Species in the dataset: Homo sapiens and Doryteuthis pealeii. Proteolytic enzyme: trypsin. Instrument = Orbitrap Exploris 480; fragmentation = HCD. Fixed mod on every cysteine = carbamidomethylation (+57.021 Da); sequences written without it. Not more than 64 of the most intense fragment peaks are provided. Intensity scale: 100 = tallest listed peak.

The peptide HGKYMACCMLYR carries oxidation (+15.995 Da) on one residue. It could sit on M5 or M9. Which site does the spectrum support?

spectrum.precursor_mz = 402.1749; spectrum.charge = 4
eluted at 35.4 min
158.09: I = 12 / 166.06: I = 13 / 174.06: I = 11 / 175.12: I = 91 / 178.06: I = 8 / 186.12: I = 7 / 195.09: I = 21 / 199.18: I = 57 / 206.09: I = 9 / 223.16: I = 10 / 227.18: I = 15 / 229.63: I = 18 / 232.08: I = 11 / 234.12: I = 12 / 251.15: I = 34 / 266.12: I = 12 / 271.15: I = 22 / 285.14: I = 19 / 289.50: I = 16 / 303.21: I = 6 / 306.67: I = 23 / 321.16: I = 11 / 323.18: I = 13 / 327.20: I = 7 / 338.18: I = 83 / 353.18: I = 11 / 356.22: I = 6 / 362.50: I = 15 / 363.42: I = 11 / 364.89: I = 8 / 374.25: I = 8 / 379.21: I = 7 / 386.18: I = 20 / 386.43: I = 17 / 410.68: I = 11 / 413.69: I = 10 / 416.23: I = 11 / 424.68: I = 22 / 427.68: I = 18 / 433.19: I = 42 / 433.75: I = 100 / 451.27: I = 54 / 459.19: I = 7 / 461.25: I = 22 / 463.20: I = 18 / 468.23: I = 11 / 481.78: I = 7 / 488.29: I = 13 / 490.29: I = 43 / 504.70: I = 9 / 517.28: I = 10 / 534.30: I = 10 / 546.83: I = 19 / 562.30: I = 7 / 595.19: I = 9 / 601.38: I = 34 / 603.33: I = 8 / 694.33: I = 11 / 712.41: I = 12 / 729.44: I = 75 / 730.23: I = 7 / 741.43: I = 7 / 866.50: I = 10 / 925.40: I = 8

It is M9, and not M5, that fits b7++ at 424.68 and b8++ at 504.70. The site is M9: HGKYMACCM(ox)LYR.

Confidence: 98%
Peak assignments: 158.09 = y1-NH3, 175.12 = y1, 195.09 = b2, 321.16 = y2-NH3, 323.18 = b3, 338.18 = y2, 386.18 = parent-CH4SO++++, 386.43 = parent-CH4SO++++ isotope, 424.68 = b7++, 451.27 = y3, 468.23 = b4-H2O, 504.70 = b8++, 534.30 = y4-CH4SO, 694.33 = y5-CH4SO, 925.40 = y7-CH4SO